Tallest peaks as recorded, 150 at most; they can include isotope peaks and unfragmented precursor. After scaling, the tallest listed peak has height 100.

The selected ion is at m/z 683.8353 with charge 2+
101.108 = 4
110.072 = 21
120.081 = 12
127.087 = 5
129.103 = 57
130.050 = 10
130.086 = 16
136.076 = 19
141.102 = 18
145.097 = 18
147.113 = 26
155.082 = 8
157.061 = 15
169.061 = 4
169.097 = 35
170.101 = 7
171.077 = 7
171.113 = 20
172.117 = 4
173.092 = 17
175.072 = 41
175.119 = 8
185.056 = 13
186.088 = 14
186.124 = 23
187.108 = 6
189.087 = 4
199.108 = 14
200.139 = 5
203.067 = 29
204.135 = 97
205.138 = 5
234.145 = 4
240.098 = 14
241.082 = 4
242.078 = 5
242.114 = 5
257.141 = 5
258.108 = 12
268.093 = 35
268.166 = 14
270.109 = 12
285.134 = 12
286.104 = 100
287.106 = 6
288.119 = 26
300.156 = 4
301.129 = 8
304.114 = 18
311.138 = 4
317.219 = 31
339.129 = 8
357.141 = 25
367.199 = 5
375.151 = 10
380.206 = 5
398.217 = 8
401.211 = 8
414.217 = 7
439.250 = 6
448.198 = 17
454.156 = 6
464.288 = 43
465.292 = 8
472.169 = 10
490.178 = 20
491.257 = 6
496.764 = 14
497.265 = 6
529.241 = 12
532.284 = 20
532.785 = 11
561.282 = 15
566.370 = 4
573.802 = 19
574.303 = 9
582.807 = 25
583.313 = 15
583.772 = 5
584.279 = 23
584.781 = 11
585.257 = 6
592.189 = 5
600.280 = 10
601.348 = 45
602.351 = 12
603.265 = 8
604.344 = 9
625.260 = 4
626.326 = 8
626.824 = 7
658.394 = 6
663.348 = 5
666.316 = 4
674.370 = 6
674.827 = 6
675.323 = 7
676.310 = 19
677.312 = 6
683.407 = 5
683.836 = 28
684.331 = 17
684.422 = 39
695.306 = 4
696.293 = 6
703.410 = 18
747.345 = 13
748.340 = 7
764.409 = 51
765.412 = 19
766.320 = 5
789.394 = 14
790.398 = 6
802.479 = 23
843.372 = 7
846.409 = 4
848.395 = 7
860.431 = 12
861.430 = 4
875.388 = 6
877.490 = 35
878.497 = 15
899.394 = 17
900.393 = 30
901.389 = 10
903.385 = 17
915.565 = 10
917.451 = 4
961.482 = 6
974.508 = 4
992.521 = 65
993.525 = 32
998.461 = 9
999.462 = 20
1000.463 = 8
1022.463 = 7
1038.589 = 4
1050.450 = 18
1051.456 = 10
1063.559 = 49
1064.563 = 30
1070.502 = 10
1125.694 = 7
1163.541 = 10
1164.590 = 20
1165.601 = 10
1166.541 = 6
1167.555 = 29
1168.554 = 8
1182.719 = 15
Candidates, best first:
  DSTADLYHFIGK, 0.99
Modifications: none | Chemical formula: C62H91N15O20 | Theoretical neutral mass: 1365.6565 Da | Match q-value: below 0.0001 | Source protein: Methionine--tRNA ligase (metG, Q7N6J6) | Protein's organism: Photorhabdus laumondii | Measured neutral mass: 1365.656 Da
What each peak is: immonium K (101.11); immonium H (110.07); immonium F (120.08); y1-18 (129.10); y1-17 (130.09); immonium Y (136.08); int. TA-28 (145.10); y1 (147.11); int. TA-18 (155.08); int. ST-18 (171.08); int. IG (171.11); int. IG+i (172.12); int. TA (173.09); a2 (175.07); b2-18 (185.06); y2-17 (187.11); int. ST (189.09); b2 (203.07); y2 (204.14); y2+i (205.14); int. HF-28 (257.14); int. TAD-18 (270.11); int. HF (285.13); b3-18 (286.10); b3-18+i (287.11); int. TAD (288.12); int. ADL (300.16); int. YH (301.13); b3 (304.11); y3 (317.22); b4-18 (357.14); b4 (375.15); int. HFI (398.22); int. LYH (414.22); y7^2 (439.25); int. YHF (448.20); y4 (464.29); y4+i (465.29); b5-18 (472.17); b5 (490.18); y8^2 (496.76); y8^2+i (497.27); int. DLYH (529.24); y9^2 (532.28); y9^2+i (532.79); int. LYHF (561.28); y10-18^2 (573.80); y10-18^2+i (574.30); y10^2 (582.81); y10^2+i (583.31); b6-18 (585.26); y5 (601.35); y5+i (602.35); b6 (603.27); y11^2 (626.33); y11^2+i (626.82); prec-18^2 (674.83); prec-17^2 (675.32); prec^2 (683.84); prec^2+i (684.33); y6 (764.41); y6+i (765.41); b7 (766.32); a8 (875.39); y7 (877.49); y7+i (878.50); b8 (903.39); y8-18 (974.51); y8 (992.52); y8+i (993.53); a9 (1022.46); b9 (1050.45); b9+i (1051.46); y9 (1063.56); y9+i (1064.56); b10 (1163.54)
Further peaks fit a co-eluting peptide: GKGPLLVVIASTGR, 2+, precursor 684.42. Ions: y1 (175.12); b2 (186.12); y5 (491.26); b6 (566.37); y6 (604.34); y7 (703.41); y8 (802.48); y9 (915.57); y11 (1125.69); y12 (1182.72)

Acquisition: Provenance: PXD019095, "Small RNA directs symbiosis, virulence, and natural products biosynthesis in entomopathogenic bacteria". Species sampled: Photorhabdus laumondii. The enzyme used for digestion was trypsin. The instrument was Q Exactive.